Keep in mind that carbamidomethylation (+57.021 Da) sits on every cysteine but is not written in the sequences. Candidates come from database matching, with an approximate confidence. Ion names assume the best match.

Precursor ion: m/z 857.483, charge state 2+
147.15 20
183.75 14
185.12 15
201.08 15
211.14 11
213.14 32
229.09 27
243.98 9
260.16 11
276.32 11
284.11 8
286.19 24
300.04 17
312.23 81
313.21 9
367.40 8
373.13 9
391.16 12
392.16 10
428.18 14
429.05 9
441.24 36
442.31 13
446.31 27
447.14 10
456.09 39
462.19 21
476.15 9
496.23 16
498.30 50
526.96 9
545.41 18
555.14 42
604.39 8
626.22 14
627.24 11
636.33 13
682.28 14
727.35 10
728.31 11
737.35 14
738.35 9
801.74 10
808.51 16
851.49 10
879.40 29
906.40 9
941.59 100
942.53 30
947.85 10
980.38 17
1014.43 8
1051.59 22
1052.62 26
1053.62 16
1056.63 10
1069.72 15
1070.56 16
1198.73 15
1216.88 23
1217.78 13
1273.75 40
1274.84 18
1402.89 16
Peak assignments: {"147.15": "y1 +K", "260.16": "y2 +L", "446.31": "y3 +W", "545.41": "y4 +V", "941.59": "y8", "1069.72": "y9 +Q", "1216.88": "y10 +F", "1273.75": "y11 +G", "1402.89": "y12 +E", "213.14": "b2 +[Formyl]-AI", "312.23": "b3 +V", "441.24": "b4 +E", "498.30": "b5 +G", "1070.56": "b10", "1198.73": "y10-H2O", "185.12": "a2", "1052.62": "y9-NH3 or b10-H2O", "442.31": "b4 isotope", "447.14": "y3 isotope", "942.53": "y8 isotope", "1217.78": "y10 isotope", "1274.84": "y11 isotope"}
Match: [Formyl]-AIVEGFQPISVVWLK
Probability: 90%
Modifications: formylation on the N-terminus | Theoretical neutral mass: 1712.9501 Da | Taxon: Homo sapiens

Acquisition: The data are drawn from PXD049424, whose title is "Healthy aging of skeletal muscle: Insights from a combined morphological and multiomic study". Sampled organism(s): Homo sapiens. Sample details: material: skeletal muscle biopsy; clinical group: healthy (no neuromuscular disorder); extract: whole tissue protein lysate, tryptic digest. Digested with trypsin. MS2 spectra: HCD, acquired on Orbitrap Fusion Lumos. MS2 resolution: low (0.5 m/z tolerance).